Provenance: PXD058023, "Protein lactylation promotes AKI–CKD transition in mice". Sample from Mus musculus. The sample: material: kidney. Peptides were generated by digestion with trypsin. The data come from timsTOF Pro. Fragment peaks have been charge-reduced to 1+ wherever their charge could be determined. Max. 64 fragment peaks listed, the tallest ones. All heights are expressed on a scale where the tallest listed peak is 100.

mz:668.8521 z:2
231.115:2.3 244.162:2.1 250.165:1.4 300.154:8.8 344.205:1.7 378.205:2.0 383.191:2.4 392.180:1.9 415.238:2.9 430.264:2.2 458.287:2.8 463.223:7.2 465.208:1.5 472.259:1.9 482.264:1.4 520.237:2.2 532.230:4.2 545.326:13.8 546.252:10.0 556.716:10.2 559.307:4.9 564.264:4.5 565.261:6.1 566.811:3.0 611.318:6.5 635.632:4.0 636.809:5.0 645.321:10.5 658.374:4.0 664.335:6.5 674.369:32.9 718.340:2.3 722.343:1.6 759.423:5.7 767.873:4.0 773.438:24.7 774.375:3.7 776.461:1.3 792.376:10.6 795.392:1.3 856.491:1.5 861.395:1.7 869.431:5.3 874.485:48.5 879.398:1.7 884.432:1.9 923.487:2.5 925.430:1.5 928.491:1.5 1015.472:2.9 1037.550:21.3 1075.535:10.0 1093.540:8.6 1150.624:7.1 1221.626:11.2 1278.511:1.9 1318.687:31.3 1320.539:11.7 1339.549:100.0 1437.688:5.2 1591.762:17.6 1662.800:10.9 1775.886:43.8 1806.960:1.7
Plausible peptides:
1. ADLYTVESK(hib)KP (prob. 0.80)
2. ADLYTVESKK(hib)P (prob. 0.05)
Species: Mus musculus; Measured neutral mass: 1335.690 Da
Assigned peaks (first sequence):
874.49	y(7)
674.37	y(5)
773.44	y(6)
1037.55	y(8)
545.33	y(4)
1221.63	b(10)
792.38	b(7)
645.32	b(6)-H2O
1075.54	b(9)-H2O
546.25	b(5)-H2O
300.15	b(3)
1093.54	b(9)
463.22	b(4)
1150.62	y(9)
611.32	b(10)^2
559.31	ESK(hib)K internal
564.26	b(5)
774.38	b(7)-H2O
566.81	y(9)-H2O^2
430.26	SK(hib)K internal
244.16	y(2)
392.18	DLY internal
879.40	b(8)
861.40	b(8)-H2O